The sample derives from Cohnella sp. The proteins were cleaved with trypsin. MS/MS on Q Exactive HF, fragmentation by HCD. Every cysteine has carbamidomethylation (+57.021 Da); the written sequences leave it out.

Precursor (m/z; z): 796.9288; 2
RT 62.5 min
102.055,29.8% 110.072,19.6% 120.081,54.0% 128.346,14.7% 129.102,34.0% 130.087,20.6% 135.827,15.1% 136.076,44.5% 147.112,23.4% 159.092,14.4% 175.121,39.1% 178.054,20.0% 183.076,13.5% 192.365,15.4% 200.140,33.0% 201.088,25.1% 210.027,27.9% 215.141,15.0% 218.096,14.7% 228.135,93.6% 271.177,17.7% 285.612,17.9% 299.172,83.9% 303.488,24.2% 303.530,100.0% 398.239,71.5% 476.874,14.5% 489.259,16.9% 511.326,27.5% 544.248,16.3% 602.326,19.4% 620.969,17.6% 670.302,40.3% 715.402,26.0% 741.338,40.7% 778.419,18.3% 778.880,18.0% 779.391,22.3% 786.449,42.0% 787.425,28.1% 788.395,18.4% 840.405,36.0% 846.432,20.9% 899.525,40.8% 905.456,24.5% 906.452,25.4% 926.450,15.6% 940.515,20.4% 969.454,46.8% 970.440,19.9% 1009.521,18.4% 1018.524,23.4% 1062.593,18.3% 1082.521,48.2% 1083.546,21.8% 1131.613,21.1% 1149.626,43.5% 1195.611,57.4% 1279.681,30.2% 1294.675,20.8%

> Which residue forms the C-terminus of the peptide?
Arginine (R).

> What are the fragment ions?
102.06 (immonium E), 136.08 (immonium Y), 175.12 (y1+), 200.14 (a2+), 228.14 (b2+), 271.18 (a3+), 299.17 (b3+), 398.24 (b4+), 511.33 (b5+), 670.30 (y5+), 741.34 (y6+), 840.41 (y7+), 905.46 (y8-CH4SO+), 906.45 (y8-CH4SO+ isotope), 969.45 (y8+), 1082.52 (y9+), 1131.61 (y10-CH4SO+), 1195.61 (y10+), 1294.68 (y11+)

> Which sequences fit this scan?
NLAVILEVAAM[Oxidation]NYR (very high)

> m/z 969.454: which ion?
The peak at m/z 969.454 is the ion y8+, which here means the last 8 residues (EVAAMNYR), charge 1+.

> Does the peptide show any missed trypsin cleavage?
Missed sites: 0.

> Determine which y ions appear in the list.
y1, y5, y6, y7, y8, y9, y10 and y11.